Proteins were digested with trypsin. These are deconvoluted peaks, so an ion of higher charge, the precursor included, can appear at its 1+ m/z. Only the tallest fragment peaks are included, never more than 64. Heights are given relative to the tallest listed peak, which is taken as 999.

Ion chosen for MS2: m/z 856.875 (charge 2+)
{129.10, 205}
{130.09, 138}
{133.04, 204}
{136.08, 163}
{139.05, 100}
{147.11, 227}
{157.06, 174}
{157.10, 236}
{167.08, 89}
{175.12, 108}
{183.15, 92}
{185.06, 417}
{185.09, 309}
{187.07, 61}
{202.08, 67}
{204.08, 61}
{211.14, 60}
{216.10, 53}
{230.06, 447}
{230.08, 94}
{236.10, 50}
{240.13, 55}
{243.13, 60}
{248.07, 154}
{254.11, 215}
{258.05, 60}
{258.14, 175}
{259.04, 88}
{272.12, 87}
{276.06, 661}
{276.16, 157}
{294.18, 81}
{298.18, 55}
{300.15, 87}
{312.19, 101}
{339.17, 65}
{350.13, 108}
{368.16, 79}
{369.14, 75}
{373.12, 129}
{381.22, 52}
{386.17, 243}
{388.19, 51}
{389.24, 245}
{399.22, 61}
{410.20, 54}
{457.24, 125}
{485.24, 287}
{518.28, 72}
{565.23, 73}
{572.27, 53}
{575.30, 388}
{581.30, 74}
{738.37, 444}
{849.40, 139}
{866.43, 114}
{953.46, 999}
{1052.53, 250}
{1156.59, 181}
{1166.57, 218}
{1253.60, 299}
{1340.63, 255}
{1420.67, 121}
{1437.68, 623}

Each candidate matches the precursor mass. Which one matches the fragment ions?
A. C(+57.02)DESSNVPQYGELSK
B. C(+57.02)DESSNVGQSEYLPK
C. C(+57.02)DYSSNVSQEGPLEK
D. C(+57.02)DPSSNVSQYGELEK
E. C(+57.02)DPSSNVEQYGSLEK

D
Matched ions (b and y): 3 for A, 3 for B, 5 for C, 15 for D and 11 for E.

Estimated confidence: 99%
Peak assignments:
ion	m/z
y1-H2O	129.10
y1-NH3	130.09
a1	133.04
Y immonium	136.08
y1	147.11
internal PS-CO	157.10
internal PS-H2O	167.08
internal PS	185.09
internal GE	187.07
internal SN	202.08
internal SQ	216.10
internal EL	243.13
a2	248.07
internal PSS-H2O	254.11
b2-H2O	258.05
y2-H2O	258.14
internal PSS	272.12
b2	276.06
y2	276.16
internal GEL	300.15
internal YGE	350.13
b3	373.12
internal PSSN	386.17
internal SSNV	388.19
y3	389.24
internal PSSNV	485.24
y4	518.28
internal PSSNVS	572.27
y5	575.30
y6	738.37
y7-NH3	849.40
y7	866.43
y8	953.46
y9	1052.53
y10	1166.57
y11	1253.60
y12	1340.63
y13-NH3	1420.67
y13	1437.68